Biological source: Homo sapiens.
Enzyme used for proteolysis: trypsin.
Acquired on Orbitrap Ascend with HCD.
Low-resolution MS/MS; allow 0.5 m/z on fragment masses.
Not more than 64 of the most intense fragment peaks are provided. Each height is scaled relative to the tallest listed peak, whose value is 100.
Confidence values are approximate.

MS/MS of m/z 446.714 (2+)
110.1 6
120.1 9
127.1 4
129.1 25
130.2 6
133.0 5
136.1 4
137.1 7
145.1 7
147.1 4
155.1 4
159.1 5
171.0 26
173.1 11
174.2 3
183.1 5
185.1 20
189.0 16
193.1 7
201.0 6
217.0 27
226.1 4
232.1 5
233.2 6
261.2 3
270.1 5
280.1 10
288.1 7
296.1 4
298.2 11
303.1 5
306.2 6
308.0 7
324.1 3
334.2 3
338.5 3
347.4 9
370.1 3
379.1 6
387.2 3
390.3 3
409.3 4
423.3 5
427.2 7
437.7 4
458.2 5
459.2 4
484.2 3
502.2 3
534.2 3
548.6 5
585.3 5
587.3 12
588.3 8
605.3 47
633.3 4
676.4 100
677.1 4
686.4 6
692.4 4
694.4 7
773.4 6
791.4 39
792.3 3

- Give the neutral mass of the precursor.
  A neutral mass of 891.413 Da follows from (m/z − 1.00728) × 2.

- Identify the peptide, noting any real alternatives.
  TDAC[+57.0215]FIR[+10.0083]
Estimated confidence: confident
Competing matches: none found

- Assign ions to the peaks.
  120.1 imm F
185.1 y(1)
189.0 a(2)
217.0 b(2)
270.1 b(3)-H2O
288.1 b(3)
298.2 y(2)
427.2 y(3)-H2O
587.3 y(4)-H2O
605.3 y(4)
676.4 y(5)
773.4 y(6)-H2O
791.4 y(6)
792.3 y(6) 13C